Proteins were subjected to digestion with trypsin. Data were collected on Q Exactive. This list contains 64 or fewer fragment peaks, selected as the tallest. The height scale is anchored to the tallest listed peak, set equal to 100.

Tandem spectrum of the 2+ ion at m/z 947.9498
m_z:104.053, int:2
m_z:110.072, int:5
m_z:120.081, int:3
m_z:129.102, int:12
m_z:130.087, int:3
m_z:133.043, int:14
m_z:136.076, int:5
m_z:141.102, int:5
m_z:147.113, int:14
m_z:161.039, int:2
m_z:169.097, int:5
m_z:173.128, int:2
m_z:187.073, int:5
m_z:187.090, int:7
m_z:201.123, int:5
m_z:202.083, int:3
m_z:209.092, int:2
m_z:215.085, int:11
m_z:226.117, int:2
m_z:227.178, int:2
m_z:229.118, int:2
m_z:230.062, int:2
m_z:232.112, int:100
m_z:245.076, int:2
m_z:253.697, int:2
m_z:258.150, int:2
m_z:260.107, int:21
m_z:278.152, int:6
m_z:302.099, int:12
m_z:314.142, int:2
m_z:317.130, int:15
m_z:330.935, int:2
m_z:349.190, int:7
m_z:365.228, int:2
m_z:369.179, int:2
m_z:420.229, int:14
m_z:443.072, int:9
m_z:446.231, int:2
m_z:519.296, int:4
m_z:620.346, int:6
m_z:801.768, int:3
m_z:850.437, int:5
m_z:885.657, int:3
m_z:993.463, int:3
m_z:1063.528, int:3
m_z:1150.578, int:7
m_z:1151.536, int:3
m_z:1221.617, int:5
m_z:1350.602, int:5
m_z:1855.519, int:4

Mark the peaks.
y(1)+ = 147.113 | y(2)+ = 278.152 | y(3)+ = 349.190 | y(4)+ = 420.229 | y(5)+ = 519.296 | y(6)+ = 620.346 | y(8)+ = 850.437 | y(11)+ = 1150.578 | y(12)+ = 1221.617 | b(2)+ = 260.107 | b(3)+ = 317.130 | y(1)-H2O+ = 129.102 | y(1)-NH3+ = 130.087 | a(1)+ = 133.043 | a(2)+ = 232.112 | internal-VT-CO = 173.128 | internal-GE = 187.073 | internal-VT = 201.123 | internal-SN = 202.083 | internal-DL = 229.118 | internal-ED = 245.076 | internal-GED = 302.099 | immonium M = 104.053

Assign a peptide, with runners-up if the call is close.
C(+57.02)VGEDLASNVTETVAAMK
Match probability: 0.99
Lower-ranked matches: none found